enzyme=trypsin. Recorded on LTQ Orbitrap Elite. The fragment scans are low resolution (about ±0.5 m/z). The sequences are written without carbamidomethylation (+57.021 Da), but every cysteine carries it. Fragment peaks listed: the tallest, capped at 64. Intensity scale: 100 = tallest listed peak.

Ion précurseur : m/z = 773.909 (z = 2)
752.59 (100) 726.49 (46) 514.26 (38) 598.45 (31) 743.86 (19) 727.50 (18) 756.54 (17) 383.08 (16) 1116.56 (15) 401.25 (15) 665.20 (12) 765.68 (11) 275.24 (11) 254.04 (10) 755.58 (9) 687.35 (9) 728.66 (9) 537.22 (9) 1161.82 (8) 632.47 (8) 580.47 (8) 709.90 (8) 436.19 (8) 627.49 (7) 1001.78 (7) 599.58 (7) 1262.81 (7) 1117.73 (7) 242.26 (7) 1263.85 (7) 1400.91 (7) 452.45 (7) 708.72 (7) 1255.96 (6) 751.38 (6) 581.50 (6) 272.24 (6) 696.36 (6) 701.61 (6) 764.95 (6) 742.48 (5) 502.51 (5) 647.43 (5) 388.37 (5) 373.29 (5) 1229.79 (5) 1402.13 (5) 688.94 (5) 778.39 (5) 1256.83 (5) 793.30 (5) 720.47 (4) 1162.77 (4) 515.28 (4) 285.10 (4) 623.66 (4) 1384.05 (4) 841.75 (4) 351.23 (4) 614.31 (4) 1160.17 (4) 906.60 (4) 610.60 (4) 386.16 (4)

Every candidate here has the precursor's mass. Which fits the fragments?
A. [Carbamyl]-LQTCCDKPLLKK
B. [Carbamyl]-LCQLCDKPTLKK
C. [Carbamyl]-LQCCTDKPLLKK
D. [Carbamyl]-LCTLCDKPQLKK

A, namely [Carbamyl]-LQTCCDKPLLKK. Matched b and y ion counts: 14 for A, 5 for B, 10 for C and 5 for D.

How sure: probable, 85%
Fragment ions: 275.24 is y2, 285.10 is b2, 386.16 is b3, 388.37 is y3, 580.47 is y5-18 or b9^2, 598.45 is y5, 599.58 is y5 13C, 726.49 is y6, 727.50 is y6 13C, 764.95 is precursor-18^2, 793.30 is a6, 841.75 is y7, 1001.78 is y8, 1161.82 is y9, 1162.77 is y9 13C, 1262.81 is y10, 1263.85 is y10 13C, 1400.91 is b11